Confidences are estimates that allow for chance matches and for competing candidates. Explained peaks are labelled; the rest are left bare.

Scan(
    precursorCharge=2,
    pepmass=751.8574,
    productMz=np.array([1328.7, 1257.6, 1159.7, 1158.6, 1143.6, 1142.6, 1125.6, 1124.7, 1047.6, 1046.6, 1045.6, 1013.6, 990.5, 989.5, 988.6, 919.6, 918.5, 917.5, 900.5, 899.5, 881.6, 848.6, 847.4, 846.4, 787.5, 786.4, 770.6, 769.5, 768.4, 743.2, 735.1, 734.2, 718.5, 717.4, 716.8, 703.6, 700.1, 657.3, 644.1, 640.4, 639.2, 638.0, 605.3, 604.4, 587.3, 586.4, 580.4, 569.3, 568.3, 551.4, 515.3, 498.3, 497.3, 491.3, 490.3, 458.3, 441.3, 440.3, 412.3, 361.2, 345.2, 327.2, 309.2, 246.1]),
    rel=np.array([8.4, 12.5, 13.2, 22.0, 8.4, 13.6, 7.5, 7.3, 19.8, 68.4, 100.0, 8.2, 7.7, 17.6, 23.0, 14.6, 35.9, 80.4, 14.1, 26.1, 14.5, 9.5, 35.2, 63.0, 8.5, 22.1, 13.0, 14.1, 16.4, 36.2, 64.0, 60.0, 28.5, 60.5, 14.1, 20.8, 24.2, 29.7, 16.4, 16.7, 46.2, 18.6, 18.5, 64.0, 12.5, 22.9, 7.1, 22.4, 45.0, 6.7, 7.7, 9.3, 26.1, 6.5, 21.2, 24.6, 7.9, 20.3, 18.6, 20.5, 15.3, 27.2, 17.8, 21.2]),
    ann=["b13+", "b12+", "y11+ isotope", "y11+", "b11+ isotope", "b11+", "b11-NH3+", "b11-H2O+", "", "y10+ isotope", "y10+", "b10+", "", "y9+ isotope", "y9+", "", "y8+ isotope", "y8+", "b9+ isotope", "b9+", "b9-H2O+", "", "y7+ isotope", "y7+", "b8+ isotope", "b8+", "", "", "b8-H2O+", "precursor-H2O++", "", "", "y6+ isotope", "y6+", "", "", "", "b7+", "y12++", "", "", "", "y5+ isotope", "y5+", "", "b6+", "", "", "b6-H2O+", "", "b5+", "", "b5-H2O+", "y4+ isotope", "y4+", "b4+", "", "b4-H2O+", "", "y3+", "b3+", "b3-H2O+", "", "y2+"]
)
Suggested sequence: ESQIGAAELNEN(deam)AR (high)
Elemental formula: C60H99N19O26; Theoretical neutral mass: 1501.7009 Da; Intensity explained: 72%; Bond coverage: 12 of 13; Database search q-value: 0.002; Protein: Transcription regulatory protein SNF12 (SNF12, P53628); Location: 458-471; Order not fixed by the main ion series: E1-S2

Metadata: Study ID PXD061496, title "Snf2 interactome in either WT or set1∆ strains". Source species: Saccharomyces cerevisiae. The sample: material: Snf2-GFP affinity purification; extract: GFP nanobody pull-down, in-gel trypsin digest. Cleavage enzyme: trypsin. The instrument used was Orbitrap Fusion. Expect fragment mass errors of up to 0.5 m/z.